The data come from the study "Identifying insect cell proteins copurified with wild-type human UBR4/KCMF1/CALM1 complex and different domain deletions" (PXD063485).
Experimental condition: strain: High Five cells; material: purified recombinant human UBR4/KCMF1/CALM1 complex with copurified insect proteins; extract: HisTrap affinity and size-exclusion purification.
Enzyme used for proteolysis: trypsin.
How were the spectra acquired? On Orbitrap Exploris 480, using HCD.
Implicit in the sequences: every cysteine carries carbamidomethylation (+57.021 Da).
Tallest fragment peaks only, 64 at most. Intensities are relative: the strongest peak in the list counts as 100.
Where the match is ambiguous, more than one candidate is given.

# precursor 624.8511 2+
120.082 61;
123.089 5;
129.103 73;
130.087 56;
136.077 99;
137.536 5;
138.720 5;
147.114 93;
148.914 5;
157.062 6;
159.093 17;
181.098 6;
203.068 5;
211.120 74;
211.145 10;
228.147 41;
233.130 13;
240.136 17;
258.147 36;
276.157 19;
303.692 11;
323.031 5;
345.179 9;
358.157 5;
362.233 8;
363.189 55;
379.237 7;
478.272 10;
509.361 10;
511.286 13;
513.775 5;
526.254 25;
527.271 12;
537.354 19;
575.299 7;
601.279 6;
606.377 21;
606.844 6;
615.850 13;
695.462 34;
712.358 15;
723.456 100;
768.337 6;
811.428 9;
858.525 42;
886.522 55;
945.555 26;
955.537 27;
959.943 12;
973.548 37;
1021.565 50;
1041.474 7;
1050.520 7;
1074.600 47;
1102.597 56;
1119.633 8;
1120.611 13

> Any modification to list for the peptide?
None to report.

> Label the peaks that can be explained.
{"y1-H2O": 129.103, "y1-NH3": 130.087, "Imm-Y": 136.077, "y1": 147.114, "b2-NH3": 211.120, "internal-PL": 211.145, "b2": 228.147, "y2-H2O": 258.147, "y2": 276.157, "b6-H2O^2": 303.692, "y3-H2O": 345.179, "b7^2": 362.233, "y3": 363.189, "b9-H2O^2": 478.272, "a5": 509.361, "y9^2": 511.286, "y4": 526.254, "b5": 537.354, "b6-H2O": 606.377, "parent-H2O^2": 615.850, "a7": 695.462, "y6": 712.358, "b7": 723.456, "y7": 811.428, "a8": 858.525, "b8": 886.522, "a9": 945.555, "b9-H2O": 955.537, "b9": 973.548, "y9": 1021.565, "a10": 1074.600, "b10": 1102.597}

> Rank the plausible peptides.
ARPLVSVYSEK
Assignment confidence: near certain, 99%

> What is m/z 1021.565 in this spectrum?
The signal at m/z 1021.565 is annotated y9: the last 9 residues (PLVSVYSEK), charge 1+.